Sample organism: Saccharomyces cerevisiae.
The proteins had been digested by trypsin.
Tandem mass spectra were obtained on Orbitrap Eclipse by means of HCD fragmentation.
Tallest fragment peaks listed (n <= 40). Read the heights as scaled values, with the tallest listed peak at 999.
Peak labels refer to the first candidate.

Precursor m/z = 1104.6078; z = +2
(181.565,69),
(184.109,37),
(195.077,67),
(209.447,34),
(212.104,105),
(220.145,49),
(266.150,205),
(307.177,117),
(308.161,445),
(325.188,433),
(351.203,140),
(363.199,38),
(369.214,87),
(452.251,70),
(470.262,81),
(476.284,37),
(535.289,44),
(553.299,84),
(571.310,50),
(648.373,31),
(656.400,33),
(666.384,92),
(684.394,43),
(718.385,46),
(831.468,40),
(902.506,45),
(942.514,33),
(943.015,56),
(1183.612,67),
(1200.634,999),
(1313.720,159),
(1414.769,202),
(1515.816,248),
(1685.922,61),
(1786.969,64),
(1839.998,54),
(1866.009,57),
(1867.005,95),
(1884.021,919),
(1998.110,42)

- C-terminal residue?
  That is arginine (R).

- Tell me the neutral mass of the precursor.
  2207.201 Da; that is (m/z − 1.00728) times 2.

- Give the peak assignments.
  y3 (363.199), y4 (476.284), y6 (718.385), y7 (831.468), y8 (902.506), y11 (1200.634), y12 (1313.720), y13 (1414.769), y14 (1515.816), y15 (1685.922), y16 (1786.969), y17 (1884.021), y17++ (942.514), b2 (212.104), b3 (325.188), y11-NH3 (1183.612), y17-H2O (1866.009), y17-NH3 (1867.005), b2-NH3 (195.077), b3-H2O (307.177), b3-NH3 (308.161), a2 (184.109), int PTK(ac)-H2O (351.203), int PTK(ac) (369.214), int PTK(ac)T (470.262), int PTK(ac)TT (571.310), int PTK(ac)TTL (684.394), y17++ isotope (943.015)

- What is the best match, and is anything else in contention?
  NPIPTK(ac)TTLPSNALNQLTSR (prob. 99%)

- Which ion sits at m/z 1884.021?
  The ion y17 accounts for m/z 1884.021: the last 17 residues (PTKTTLPSNALNQLTSR), charge 1+.

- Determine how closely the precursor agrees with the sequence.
  From the calculated m/z, 1104.6028, an error of +4.5 ppm follows.

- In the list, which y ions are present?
  y3, y4, y6, y7, y8, y11, y12, y13, y14, y15, y16 and y17.